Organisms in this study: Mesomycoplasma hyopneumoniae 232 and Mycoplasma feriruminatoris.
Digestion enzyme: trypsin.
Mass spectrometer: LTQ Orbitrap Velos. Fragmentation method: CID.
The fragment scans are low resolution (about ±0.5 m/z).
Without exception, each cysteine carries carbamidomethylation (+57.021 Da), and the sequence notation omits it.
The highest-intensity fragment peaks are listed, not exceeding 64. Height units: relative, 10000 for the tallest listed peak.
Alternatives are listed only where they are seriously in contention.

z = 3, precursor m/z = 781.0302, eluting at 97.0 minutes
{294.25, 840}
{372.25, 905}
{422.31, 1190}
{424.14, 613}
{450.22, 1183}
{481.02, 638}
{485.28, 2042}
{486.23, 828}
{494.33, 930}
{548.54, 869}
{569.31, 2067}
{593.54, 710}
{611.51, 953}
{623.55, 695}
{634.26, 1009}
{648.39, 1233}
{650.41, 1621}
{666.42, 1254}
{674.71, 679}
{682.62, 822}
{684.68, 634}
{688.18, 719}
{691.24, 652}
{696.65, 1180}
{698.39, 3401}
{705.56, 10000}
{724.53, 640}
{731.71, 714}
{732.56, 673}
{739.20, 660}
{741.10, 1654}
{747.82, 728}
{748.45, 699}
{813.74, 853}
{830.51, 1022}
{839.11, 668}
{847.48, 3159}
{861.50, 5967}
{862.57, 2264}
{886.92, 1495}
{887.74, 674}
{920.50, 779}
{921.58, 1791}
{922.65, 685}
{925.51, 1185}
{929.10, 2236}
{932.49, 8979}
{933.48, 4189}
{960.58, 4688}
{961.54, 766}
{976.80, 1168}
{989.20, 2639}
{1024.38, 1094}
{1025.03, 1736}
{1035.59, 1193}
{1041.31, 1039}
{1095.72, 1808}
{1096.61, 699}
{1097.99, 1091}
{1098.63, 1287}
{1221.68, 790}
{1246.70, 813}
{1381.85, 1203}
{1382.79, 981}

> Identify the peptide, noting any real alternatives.
- NQEIYQALDGNYAYEFGAFK	99%

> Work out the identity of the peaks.
294.25 = y2, 422.31 = y4, 569.31 = y5, 698.39 = y6, 861.50 = y7, 932.49 = y8, 1095.72 = y9, 548.54 = y9^2, 634.26 = y11^2, 691.24 = y12^2, 747.82 = y13^2, 929.10 = y16^2, 372.25 = b3, 485.28 = b4, 648.39 = b5, 1246.70 = b11, 705.56 = b12^2, 741.10 = b13^2, 886.92 = b15^2, 989.20 = b17^2, 1024.38 = b18^2, 1097.99 = b19^2, 830.51 = b7-NH3, 847.48 = b7 or y15^2, 960.58 = b8 or b16^2, 486.23 = b4 13C, 862.57 = y7 13C, 933.48 = y8 13C, 1096.61 = y9 13C

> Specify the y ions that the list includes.
y2, y4, y5, y6, y7, y8, y9, y11, y12, y13 and y16.

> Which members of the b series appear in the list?
b3, b4, b5, b11, b12, b13, b15, b17, b18 and b19.

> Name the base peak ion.
m/z 705.56 is due to b12^2, that is, the first 12 residues (NQEIYQALDGNY), charge 2+.

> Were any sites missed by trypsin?
The peptide contains none.